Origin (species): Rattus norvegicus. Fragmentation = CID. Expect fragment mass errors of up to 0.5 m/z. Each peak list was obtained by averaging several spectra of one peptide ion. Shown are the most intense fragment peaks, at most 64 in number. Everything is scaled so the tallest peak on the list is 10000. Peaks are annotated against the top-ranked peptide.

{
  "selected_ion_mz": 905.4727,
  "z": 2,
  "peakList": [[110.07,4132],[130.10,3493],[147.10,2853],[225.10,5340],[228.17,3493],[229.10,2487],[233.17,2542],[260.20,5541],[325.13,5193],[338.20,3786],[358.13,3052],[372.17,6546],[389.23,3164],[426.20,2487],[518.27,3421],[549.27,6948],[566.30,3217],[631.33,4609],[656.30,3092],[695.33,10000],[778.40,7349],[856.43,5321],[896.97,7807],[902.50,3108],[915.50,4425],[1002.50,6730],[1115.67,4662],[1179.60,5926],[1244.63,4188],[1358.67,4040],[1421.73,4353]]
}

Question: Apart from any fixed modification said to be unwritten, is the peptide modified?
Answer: Yes. To report: cyclisation to pyroglutamate on E1.

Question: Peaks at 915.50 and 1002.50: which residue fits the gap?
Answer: Gap 87.00: serine (S), residue mass 87.03.

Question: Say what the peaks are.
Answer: [(110.07, "H immonium"), (130.10, "y(1)-NH3"), (147.10, "y(1)"), (225.10, "b(2)"), (260.20, "y(2)"), (338.20, "b(3)"), (372.17, "y(3)-NH3"), (389.23, "y(3)"), (518.27, "y(4)"), (549.27, "b(5)-NH3"), (566.30, "b(5)"), (631.33, "y(5)"), (695.33, "b(6)"), (778.40, "y(6)"), (915.50, "y(7)"), (1002.50, "y(8)"), (1115.67, "y(9)"), (1179.60, "b(10)"), (1244.63, "y(10)"), (1358.67, "y(11)"), (1421.73, "b(12)")]

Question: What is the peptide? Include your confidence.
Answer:
1. E[-18.0106]LINNELSHFLEEIK [very high, 99%]

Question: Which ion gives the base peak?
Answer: m/z 695.33 is identified as b(6), representing the first 6 residues (ELINNE), charge 1+.

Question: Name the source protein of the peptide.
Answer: Protein S100-B (S100b, P04631), residues 35 to 49.